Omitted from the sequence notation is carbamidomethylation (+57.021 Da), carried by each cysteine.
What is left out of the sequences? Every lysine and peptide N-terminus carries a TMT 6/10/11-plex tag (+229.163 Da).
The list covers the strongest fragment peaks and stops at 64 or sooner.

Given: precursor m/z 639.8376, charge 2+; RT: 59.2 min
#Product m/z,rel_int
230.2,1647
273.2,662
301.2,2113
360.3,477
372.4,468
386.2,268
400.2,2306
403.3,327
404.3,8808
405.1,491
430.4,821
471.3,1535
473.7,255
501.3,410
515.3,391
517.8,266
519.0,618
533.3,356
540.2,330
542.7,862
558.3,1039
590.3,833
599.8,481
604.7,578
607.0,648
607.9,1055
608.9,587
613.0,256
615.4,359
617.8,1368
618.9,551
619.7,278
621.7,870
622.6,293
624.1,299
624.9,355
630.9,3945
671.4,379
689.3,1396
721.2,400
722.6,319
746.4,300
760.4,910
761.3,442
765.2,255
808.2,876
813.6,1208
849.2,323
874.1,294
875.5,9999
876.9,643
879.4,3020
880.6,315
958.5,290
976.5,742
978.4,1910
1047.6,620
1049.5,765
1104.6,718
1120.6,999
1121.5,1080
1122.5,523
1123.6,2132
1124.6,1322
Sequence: AVASMADTAGR - 0.99
PTMs: only the fixed ones; Formula: C49[13C]4H92N15[15N]O18S; Calculated monoisotopic mass: 1277.6601 Da; Precursor mass error: +0.4 ppm; Bond coverage: 10 of 10; From protein: Ran-binding protein 6 (PAPYR_8082, A0ABQ8UEQ8); Residues: 621-631; Taxon: Paratrimastix pyriformis; Measured neutral mass: 1277.661 Da; Termini: one end was not made by the enzyme; Order not fixed by the main ion series: none
Peak labels: {"404.3": "y4", "590.3": "y6", "721.2": "y7", "808.2": "y8", "879.4": "y9", "978.4": "y10", "301.2": "b1", "400.2": "b2", "471.3": "b3", "558.3": "b4", "689.3": "b5", "760.4": "b6", "875.5": "b7", "976.5": "b8", "1047.6": "b9", "1104.6": "b10", "386.2": "y4-H2O", "501.3": "y5-H2O", "540.2": "b4-H2O", "671.4": "b5-H2O", "958.5": "b8-H2O", "273.2": "a1", "372.4": "a2", "630.9": "parent-H2O++", "761.3": "b6 isotope"}

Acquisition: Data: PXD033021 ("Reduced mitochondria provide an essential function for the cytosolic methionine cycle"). Sample: Paratrimastix pyriformis. Sample conditions: material: cells; tmt channels: differential centrifugation subcellular fractions (LOPIT). Digested with trypsin. Fragmentation was carried out by CID, with Orbitrap Fusion as the instrument. Low-resolution MS/MS; allow 0.5 m/z on fragment masses.